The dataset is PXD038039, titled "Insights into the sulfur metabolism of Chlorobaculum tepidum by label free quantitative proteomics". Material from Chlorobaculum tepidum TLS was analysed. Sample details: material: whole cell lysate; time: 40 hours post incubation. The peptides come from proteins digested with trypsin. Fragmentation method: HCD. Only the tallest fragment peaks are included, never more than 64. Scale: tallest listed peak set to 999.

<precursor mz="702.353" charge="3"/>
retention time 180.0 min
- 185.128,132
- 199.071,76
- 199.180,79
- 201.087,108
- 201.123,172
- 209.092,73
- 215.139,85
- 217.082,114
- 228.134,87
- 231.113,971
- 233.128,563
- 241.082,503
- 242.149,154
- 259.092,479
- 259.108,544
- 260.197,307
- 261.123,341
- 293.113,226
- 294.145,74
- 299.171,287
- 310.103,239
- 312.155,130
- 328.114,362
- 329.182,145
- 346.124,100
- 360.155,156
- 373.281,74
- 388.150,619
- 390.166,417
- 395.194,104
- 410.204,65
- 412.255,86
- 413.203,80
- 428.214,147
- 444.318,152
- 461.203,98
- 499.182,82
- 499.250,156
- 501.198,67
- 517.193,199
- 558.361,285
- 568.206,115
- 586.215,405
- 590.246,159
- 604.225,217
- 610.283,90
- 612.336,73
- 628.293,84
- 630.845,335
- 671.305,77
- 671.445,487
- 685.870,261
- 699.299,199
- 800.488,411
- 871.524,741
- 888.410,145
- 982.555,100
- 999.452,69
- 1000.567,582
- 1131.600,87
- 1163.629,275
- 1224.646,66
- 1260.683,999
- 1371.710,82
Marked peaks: y2 = 260.20 | y3 = 373.28 | y4 = 444.32 | y5 = 558.36 | y6 = 671.45 | y7 = 800.49 | y8 = 871.52 | y9 = 1000.57 | y10 = 1163.63 | y11 = 1260.68 | y11++ = 630.85 | b2 = 259.11 | b3 = 388.15 | b4 = 517.19 | b5 = 604.23 | y9-H2O = 982.56 | y12-NH3 = 1371.71 | y12-H2O++ = 685.87 | b4-H2O = 499.18 | b5-H2O = 586.22 | b6-H2O = 699.30 | a2 = 231.11 | a3 = 360.16 | int. AI = 185.13 | int. ES-H2O = 199.07 | int. EA = 201.09 | int. SI = 201.12 | int. ES = 217.08 | int. LN = 228.13 | int. PY-CO = 233.13 | int. EE-H2O = 241.08 | int. IQ = 242.15 | int. EE = 259.09 | int. PY = 261.12 | int. YE = 293.11 | int. LNA = 299.17 | int. EES-H2O = 328.11 | int. SIQ = 329.18 | int. EES = 346.12 | int. PYE = 390.17 | int. LNAI = 412.26 | int. AELN = 428.21 | int. PYEA = 461.20 | int. PYEAE = 590.25
Sequences that fit:
#1 (-17.03)-QFEESIQPYEAELNAIIK (confidence 99%)
Backbone bonds with an ion: 14 of 17; From protein: Uncharacterized protein (CT0291, Q8KFN1); Measured neutral mass: 2104.037 Da